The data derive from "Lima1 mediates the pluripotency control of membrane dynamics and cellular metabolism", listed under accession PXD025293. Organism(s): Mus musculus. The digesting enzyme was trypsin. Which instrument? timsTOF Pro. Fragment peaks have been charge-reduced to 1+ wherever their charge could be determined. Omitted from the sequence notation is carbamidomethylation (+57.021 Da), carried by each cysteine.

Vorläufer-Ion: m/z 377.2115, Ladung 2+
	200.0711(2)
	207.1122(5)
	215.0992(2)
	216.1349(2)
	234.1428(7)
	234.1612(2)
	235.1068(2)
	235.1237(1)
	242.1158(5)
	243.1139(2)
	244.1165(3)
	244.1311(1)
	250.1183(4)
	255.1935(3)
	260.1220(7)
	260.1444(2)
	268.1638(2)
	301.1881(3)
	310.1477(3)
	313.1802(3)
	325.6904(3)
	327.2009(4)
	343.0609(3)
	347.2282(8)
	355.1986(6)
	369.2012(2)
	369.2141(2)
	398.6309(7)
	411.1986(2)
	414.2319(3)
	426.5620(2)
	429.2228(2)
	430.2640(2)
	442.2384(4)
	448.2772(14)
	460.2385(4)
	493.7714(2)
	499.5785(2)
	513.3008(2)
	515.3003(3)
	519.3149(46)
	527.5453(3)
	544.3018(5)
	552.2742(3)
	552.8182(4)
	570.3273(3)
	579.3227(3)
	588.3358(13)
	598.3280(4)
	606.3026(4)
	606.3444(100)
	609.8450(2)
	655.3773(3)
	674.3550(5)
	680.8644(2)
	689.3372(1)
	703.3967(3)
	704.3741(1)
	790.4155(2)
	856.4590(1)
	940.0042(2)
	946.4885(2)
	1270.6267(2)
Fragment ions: 234.1428 -> y2 +SK, 347.2282 -> y3 +L, 448.2772 -> y4 +T, 519.3149 -> y5 +A, 606.3444 -> y6 +S, 235.1068 -> b2 +FS, 216.1349 -> y2-H2O, 430.2640 -> y4-H2O, 588.3358 -> y6-H2O, 207.1122 -> a2, 260.1220 -> internal SAT
ID: FSATLSK, almost certain, 99%
PTMs: none; Molecular formula: C34H56N8O11; Monoisotopic mass: 752.4069 Da; Explained intensity: 59%; Order not shown by the fragments: S6-K7